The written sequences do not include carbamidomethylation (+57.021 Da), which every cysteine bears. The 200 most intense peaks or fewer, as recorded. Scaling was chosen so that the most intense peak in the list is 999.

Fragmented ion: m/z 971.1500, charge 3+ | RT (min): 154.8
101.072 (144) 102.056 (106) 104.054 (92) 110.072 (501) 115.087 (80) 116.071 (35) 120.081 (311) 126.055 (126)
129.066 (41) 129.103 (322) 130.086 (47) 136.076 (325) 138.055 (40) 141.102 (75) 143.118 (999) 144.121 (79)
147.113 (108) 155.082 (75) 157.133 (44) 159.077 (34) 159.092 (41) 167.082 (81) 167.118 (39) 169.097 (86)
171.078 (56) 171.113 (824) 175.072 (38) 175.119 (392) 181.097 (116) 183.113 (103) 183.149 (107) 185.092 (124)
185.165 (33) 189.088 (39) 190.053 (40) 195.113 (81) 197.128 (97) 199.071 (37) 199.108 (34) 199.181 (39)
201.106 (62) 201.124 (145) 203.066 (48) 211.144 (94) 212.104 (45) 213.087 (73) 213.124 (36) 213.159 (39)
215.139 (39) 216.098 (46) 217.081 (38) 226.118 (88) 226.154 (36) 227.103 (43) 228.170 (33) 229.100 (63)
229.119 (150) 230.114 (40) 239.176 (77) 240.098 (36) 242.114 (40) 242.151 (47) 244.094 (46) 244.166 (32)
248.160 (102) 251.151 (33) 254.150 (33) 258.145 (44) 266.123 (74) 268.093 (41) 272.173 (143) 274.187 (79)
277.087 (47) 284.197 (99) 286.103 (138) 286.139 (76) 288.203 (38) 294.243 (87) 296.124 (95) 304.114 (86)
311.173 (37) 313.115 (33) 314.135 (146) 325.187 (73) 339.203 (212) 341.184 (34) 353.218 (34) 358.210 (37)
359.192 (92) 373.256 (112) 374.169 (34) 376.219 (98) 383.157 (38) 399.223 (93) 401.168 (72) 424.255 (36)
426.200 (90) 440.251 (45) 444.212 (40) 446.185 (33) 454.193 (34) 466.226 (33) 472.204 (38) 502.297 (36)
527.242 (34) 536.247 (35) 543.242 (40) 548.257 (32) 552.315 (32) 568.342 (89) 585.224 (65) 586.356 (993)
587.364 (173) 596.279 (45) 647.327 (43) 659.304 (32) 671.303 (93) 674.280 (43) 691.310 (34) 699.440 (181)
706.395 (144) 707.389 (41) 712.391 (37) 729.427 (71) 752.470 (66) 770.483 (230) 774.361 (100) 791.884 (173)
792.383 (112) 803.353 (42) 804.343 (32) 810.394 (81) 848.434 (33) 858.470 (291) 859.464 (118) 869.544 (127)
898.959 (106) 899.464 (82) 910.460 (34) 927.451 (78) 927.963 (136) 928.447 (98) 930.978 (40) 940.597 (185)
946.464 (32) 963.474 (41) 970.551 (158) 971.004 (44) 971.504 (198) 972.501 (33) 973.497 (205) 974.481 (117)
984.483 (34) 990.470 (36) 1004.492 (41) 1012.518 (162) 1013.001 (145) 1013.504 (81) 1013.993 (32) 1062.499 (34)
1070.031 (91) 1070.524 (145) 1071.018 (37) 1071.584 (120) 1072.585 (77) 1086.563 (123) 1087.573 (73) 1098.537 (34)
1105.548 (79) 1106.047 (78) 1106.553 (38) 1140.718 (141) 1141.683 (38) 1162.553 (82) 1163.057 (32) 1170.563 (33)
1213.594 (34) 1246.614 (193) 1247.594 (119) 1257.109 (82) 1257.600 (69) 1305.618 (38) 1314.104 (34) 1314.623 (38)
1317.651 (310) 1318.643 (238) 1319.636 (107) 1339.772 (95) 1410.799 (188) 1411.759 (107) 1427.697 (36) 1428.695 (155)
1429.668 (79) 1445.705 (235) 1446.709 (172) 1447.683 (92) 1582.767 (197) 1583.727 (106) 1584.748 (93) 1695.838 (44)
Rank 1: AVLDSTNADGISALHQACIDENLEVVR at M+1
Confidence: 0.90
Mods: only the fixed ones
Calculated monoisotopic mass: 2909.4189 Da
Backbone bonds with an ion: 18 of 26
Source protein: Protein phosphatase 1 regulatory subunit 12C (PPP1R12C, Q9BZL4)
Position in protein: 92-118
Order taken from the database: A1-V2, S5-N7, G10-A13, C18-I19, N22-L23
Assignments: 175.119 (y1 +R); 274.187 (y2 +V); 373.256 (y3 +V); 502.297 (y4 +E); 729.427 (y6 +NL); 858.470 (y7 +E); 973.497 (y8 +D); 1246.614 (y10 +CI); 1317.651 (y11 +A); 1445.705 (y12 +Q); 1582.767 (y13 +H); 791.884 (y13^2); 1695.838 (y14 +L); 848.434 (y14^2); 1012.518 (y18^2); 1070.031 (y19^2 +D); 1105.548 (y20^2 +A); 171.113 (b2 +AV); 284.197 (b3 +L); 399.223 (b4 +D); 1427.697 (y12-H2O); 1247.594 (y23-H2O^2); 1305.618 (y24-NH3^2); 143.118 (a2); 244.094 (internal ADG); 258.145 (internal GIS); 286.103 (internal DST-H2O); 286.139 (internal DGI); 304.114 (internal DST); 374.169 (internal STNA); 472.204 (internal IDEN); 101.072 (imm. Q); 102.056 (imm. E); 110.072 (imm. H); 144.121 (a2 iso1); 792.383 (y13^2 iso1); 1070.524 (y19^2 iso1); 1071.018 (y19^2 iso2); 1106.047 (y20^2 iso1); 1106.553 (y20^2 iso2); 1428.695 (y12-H2O iso1); 1446.709 (y12 iso1)

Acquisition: Sample organism: Homo sapiens. The enzyme used for digestion was trypsin. Fragment ions were generated by HCD.